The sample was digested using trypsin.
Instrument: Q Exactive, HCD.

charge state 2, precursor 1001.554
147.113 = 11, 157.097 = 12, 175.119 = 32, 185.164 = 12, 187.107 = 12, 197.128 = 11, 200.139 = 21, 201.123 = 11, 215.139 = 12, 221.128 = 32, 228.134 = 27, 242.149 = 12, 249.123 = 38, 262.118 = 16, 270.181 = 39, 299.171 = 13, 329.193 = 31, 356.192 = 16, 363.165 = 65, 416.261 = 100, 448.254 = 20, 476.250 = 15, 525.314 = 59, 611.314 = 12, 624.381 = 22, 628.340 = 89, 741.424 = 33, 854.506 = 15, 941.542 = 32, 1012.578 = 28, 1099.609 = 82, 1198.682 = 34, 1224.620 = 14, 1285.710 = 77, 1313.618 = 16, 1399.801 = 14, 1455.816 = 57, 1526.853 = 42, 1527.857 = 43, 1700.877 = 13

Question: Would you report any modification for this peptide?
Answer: The answer is no.

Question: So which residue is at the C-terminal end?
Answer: Arginine, i.e. R.

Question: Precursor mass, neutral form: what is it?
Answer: M = (m/z − 1.00728) × 2 = 2001.093 Da.

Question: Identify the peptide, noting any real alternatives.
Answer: TFNIAGLSVSASIIPDAGLR
Assignment confidence: 0.99
Other candidates: nothing close

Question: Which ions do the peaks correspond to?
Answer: {"y1": 175.119, "int(SV)": 187.107, "int(NI-CO)": 200.139, "int(LS)": 201.123, "a2": 221.128, "int(NI)": 228.134, "int(IAG)": 242.149, "b2": 249.123, "int(FN)": 262.118, "int(NIA)": 299.171, "int(NIAG)": 356.192, "b3": 363.165, "y4": 416.261, "a4": 448.254, "b4": 476.250, "y6-NH3": 611.314, "y6": 628.340, "y7": 741.424, "y8": 854.506, "y9": 941.542, "y10": 1012.578, "y11": 1099.609, "y12": 1198.682, "y13": 1285.710, "y15": 1455.816, "y16": 1526.853, "y16 iso1": 1527.857}

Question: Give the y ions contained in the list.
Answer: y1, y4, y6, y7, y8, y9, y10, y11, y12, y13, y15 and y16.

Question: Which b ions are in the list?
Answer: b2, b3 and b4.

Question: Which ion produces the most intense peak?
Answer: It is y4 at m/z 416.261: the last 4 residues (AGLR), charge 1+.